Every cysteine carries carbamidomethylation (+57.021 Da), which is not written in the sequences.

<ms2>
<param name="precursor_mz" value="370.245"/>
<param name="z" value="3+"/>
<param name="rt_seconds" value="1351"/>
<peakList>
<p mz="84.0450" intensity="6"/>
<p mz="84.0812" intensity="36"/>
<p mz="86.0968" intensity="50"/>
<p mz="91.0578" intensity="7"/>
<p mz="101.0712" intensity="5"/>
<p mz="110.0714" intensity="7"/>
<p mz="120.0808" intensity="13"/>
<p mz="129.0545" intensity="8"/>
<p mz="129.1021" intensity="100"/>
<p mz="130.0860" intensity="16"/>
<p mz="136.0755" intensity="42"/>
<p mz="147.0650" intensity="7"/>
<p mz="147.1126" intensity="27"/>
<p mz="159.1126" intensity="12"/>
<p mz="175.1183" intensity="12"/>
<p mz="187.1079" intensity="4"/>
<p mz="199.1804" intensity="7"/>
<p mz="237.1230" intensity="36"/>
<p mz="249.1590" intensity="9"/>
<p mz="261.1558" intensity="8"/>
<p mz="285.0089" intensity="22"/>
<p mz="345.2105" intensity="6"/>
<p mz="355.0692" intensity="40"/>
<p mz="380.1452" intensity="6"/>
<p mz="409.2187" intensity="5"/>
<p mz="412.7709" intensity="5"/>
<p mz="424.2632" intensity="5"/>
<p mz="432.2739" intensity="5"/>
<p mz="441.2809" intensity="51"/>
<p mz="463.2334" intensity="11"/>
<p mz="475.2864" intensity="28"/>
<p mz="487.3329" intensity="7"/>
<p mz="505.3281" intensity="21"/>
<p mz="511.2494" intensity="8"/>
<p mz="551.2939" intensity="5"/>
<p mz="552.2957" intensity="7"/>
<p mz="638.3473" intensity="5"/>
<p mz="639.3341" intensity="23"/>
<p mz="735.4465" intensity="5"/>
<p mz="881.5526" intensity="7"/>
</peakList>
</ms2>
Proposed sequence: VKGPIRIPTK, probability 0.99
Formula: C51H93N15O12
Bonds covered: 5 of 9
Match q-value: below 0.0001
Organism: Nasonia vitripennis
Observed mass: 1107.713 Da
Fragment assignments: y1 147.11; y3 345.21; y7²⁺ 412.77; y8 881.55; y8²⁺ 441.28; y9²⁺ 505.33; y1-H2O 129.10; y1-NH3 130.09; y8-H2O²⁺ 432.27; internal GPIR 424.26; imm K-NH3 84.08; imm L/I 86.10

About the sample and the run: The material is from Nasonia vitripennis. The sample was digested using trypsin. MS/MS acquired on Q Exactive HF.